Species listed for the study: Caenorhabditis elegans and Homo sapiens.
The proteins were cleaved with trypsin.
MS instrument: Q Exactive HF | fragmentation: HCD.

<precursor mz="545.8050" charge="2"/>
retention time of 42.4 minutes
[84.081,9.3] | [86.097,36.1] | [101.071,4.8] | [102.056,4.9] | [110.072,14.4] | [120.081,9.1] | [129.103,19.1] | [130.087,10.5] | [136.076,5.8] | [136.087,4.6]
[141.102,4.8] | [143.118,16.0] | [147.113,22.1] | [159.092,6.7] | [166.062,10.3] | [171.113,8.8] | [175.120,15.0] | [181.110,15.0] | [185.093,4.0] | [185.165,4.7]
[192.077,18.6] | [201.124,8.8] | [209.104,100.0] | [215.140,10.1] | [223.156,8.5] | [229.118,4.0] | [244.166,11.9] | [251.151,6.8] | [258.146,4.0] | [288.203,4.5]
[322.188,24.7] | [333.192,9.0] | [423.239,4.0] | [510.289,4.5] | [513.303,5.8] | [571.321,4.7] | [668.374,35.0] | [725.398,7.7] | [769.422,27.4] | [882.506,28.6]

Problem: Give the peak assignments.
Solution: 175.120 y_1 +R | 571.321 y_5 | 668.374 y_6 +P | 769.422 y_7 +T | 882.506 y_8 +I | 510.289 y_9 2+ +H | 209.104 b_2 +AH | 322.188 b_3 +I | 423.239 b_4 +T | 181.110 a_2 | 215.140 int(IT) | 223.156 int(HI-CO) | 251.151 int(HI) | 86.097 L/I immonium | 102.056 E immonium | 110.072 H immonium

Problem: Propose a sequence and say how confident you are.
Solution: AHITPGPLER
Reliability: very strong, 99%

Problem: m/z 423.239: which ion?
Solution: Ion b_4 is the peak at m/z 423.239: the first 4 residues (AHIT), charge 1+.

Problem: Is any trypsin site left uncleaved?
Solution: No site was missed.